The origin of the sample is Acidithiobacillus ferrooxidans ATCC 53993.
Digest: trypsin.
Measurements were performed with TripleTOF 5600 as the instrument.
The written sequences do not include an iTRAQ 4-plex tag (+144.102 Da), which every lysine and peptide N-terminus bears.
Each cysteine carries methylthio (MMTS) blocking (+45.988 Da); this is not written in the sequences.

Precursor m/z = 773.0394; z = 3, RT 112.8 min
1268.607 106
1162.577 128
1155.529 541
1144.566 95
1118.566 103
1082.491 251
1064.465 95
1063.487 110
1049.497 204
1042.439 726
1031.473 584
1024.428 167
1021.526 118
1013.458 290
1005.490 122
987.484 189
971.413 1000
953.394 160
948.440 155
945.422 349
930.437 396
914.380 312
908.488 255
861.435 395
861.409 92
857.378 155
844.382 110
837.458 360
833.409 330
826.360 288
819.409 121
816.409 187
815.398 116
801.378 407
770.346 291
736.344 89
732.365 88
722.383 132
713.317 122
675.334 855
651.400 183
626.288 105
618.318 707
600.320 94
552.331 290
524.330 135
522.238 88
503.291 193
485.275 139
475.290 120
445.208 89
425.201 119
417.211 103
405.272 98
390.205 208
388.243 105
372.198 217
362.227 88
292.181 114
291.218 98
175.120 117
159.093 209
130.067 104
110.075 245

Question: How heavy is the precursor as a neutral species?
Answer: 2316.096 Da, found by subtracting 1.00728 from the m/z and multiplying the difference by 3.

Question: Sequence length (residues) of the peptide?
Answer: It contains 22 residues.

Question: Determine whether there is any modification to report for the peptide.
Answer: No.

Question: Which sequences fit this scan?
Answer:
1. TGSIDGWSTILAGGSGSSNSYR: very high

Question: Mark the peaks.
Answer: y1 at 175.120; y5 at 626.288; y6 at 713.317; y7 at 770.346; y8 at 857.378; y9 at 914.380; y10 at 971.413; y11 at 1042.439; y12 at 1155.529; y13 at 1268.607; b3 at 390.205; b4 at 503.291; b5 at 618.318; b6 at 675.334; b7 at 861.435; b8 at 948.440; b9 at 1049.497; b10 at 1162.577; y4-NH3 at 522.238; y10-H2O at 953.394; y11-H2O at 1024.428; b3-H2O at 372.198; b4-H2O at 485.275; b5-H2O at 600.320; b8-H2O at 930.437; b9-H2O at 1031.473; b10-H2O at 1144.566; imm(W) at 159.093